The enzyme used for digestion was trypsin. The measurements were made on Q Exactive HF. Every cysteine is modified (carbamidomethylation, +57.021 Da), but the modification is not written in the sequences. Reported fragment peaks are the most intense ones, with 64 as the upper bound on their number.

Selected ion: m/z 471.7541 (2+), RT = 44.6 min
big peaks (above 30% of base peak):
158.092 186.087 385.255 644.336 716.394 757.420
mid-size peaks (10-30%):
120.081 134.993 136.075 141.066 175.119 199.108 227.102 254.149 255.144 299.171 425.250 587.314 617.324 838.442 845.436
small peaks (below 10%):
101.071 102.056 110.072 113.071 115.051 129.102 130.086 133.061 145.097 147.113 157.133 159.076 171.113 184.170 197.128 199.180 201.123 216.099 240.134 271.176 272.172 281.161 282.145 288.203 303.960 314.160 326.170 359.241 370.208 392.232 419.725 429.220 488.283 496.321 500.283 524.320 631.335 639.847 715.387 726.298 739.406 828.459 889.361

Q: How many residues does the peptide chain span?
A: Residues: 9.

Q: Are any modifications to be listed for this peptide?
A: Modifications to report: none.

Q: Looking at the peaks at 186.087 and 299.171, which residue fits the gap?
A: The residue mass of leucine or isoleucine (L/I) is 113.084, which matches the gap of 113.084.

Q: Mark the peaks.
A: 175.119 y1 +R | 272.172 y2 +P | 385.255 y3 +L | 500.283 y4 +D | 587.314 y5 +S | 644.336 y6 +G | 757.420 y7 +L | 828.459 y8 +A | 186.087 b2 +NA | 299.171 b3 +L | 255.144 y2-NH3 | 314.160 y6-NH3 2+ | 739.406 y7-H2O | 370.208 y7-H2O 2+ | 281.161 b3-H2O | 282.145 b3-NH3 | 158.092 a2 | 271.176 a3 | 171.113 int LG | 326.170 int DLP

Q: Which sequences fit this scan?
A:
1. NALGSDLPR | 99%

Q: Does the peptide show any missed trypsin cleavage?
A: Zero.

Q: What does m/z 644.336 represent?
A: The ion y6 accounts for m/z 644.336: the last 6 residues (GSDLPR), charge 1+.

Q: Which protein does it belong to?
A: Maternal embryonic leucine zipper kinase (Melk, Q61846), residues 45 to 53.